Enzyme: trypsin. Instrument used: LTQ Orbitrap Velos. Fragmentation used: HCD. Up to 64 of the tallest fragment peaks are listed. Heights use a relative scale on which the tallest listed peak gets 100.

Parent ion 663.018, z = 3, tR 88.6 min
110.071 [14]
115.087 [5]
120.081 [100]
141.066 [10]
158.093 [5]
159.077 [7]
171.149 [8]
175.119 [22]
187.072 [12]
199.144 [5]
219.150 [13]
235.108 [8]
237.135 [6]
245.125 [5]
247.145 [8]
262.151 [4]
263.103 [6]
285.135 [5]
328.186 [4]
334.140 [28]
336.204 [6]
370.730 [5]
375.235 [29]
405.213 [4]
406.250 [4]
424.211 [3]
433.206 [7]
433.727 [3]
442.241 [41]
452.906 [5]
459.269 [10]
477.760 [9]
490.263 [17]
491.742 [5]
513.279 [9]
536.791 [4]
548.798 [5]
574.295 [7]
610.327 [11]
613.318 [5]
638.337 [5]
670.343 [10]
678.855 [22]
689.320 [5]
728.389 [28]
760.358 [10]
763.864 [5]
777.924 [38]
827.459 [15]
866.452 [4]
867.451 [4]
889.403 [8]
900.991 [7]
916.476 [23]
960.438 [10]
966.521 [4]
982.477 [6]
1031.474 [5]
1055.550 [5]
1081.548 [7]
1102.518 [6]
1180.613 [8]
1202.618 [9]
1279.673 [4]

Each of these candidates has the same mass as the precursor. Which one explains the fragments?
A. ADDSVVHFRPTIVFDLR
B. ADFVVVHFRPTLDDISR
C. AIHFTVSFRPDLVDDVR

B, sequence ADFVVVHFRPTLDDISR. Per candidate, the matched b and y ions number 3 for A, 15 for B and 1 for C.

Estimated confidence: 0.99
Peak identities:
mz,ion
110.07,immonium H
120.08,immonium F
158.09,y1-NH3
159.08,a2
171.15,internal VV-CO
175.12,y1
187.07,b2
199.14,internal VV
219.15,internal FV-CO
235.11,internal DF-CO
237.14,internal VH
245.13,y2-NH3
247.15,internal FV
262.15,y2
263.10,internal DF
285.14,internal HF
334.14,b3
336.20,internal VVH
375.24,y3
405.21,a4
433.21,b4
490.26,y4
536.79,y9^2
610.33,y10^2
670.34,y11-NH3^2
678.86,y11^2
728.39,y12^2
777.92,y13^2
827.46,y14^2
900.99,y15^2
916.48,y8
1055.55,y9-NH3
1202.62,y10-NH3